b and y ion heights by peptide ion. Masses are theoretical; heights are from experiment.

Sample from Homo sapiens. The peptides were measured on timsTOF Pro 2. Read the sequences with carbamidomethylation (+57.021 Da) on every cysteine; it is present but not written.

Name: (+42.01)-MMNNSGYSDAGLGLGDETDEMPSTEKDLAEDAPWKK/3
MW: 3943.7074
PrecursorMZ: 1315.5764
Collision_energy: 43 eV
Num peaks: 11
629.377 314 y5
677.238 714 b6
944.484 685 y8
987.977 642 y17^2
1057.568 342 y9
1283.503 300 b12
1340.525 357 b13
1444.581 999 b27^2
1452.184 685 y27^2
1509.698 500 y28^2
1694.195 143 b32^2

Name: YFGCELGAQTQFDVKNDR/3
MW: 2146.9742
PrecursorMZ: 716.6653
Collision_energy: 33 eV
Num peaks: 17
290.146 999 y2
311.139 284 b2
447.227 173 y7^2
511.257 679 y8^2
532.284 321 y4
625.810 604 y10^2
631.352 308 y5
657.234 765 b5
689.839 579 y12^2
746.379 333 y6
746.381 629 y13^2
893.448 333 y7
919.429 801 y16^2
1021.506 136 y8
1122.554 493 y9
1250.612 271 y10
1378.671 136 y12

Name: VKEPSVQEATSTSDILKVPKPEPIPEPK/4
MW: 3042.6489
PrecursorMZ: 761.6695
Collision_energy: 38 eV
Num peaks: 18
357.213 656 b3
384.716 791 b7^2
453.750 843 y8^2
470.261 333 y4
680.398 572 y6
736.448 999 y13^2
768.425 239 b7
792.990 937 y14^2
809.440 281 y7
897.468 958 b8
968.505 531 b9
1005.541 104 b19^2
1034.588 739 y9
1038.583 239 y19^2
1074.102 697 y20^2
1131.641 364 y10
1138.623 114 y21^2
1230.709 448 y11

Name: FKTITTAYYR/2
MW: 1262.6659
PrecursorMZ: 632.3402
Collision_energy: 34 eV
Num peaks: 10
276.171 819 b2
377.218 999 b3
501.246 755 y3
572.283 106 y4
591.350 128 b5
673.330 106 y5
763.435 244 b7
774.378 808 y6
887.462 574 y7
988.510 617 y8

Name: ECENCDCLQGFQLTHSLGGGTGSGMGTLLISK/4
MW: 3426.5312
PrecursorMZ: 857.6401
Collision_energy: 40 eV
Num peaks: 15
290.081 194 b2
347.229 444 y3
460.313 999 y4
573.397 736 y5
674.445 791 y6
731.466 638 y7
808.224 430 b6
919.528 444 y9
990.388 458 b16^2
1008.033 444 y21^2
1063.582 541 y11
1110.078 305 y23^2
1174.107 375 y24^2
1283.523 153 b24^2
1335.694 583 y15

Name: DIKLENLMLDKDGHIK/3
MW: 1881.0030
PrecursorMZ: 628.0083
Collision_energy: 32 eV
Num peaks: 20
349.203 558 y6^2
357.213 382 b3
397.256 426 y3
406.717 338 y7^2
454.277 573 y4
470.297 441 b4
569.304 999 y5
593.313 176 b10^2
599.340 500 b5
697.399 309 y6
706.864 749 y12^2
713.383 999 b6
763.406 353 y13^2
812.426 323 y7
826.467 338 b7
827.453 808 y14^2
925.510 426 y8
957.507 411 b8
1056.551 176 y9
1525.804 147 y13

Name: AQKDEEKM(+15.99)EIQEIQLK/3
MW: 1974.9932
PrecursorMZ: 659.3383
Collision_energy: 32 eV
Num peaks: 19
328.198 407 b3
388.255 999 y3
501.340 160 y4
553.245 456 b9^2
572.267 752 b5
574.305 641 y9^2
609.787 419 b10^2
630.382 321 y5
638.352 469 y10^2
702.874 321 y11^2
738.338 925 b12^2
758.441 888 y6
767.395 123 y12^2
794.880 123 b13^2
824.909 136 y13^2
871.525 271 y7
888.956 629 y14^2
1000.567 345 y8
1218.567 308 b10

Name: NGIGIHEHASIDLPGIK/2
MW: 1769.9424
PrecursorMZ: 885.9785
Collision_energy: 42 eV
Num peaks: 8
414.271 343 y4
527.355 492 y5
642.382 999 y6
721.363 865 b7
842.498 388 y8
858.422 671 b8
1244.602 149 b12
1316.696 775 y12

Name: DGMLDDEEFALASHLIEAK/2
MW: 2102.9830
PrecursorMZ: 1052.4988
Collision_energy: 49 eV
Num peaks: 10
304.096 688 b3
347.193 999 y3
573.361 644 y5
710.420 555 y6
868.489 511 y8
981.573 843 y9
1199.678 289 y11
1328.721 466 y12
1394.578 666 b13
1457.763 222 y13

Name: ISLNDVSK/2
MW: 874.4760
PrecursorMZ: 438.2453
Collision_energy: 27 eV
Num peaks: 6
234.145 276 y2
333.213 226 y3
448.240 251 y4
562.283 296 y5
675.367 432 y6
762.399 999 y7

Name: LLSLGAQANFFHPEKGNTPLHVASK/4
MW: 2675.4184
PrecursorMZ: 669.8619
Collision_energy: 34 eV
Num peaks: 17
305.182 591 y3
404.250 394 y4
541.309 563 y5
576.330 999 y11^2
689.378 324 y13^2
751.446 155 y7
757.907 309 y14^2
763.394 141 b14^2
827.441 422 b15^2
831.442 352 y15^2
904.976 141 y16^2
961.997 676 y17^2
997.516 690 y18^2
1125.574 732 y21^2
1151.653 506 y11
1225.632 563 y23^2
1377.749 141 y13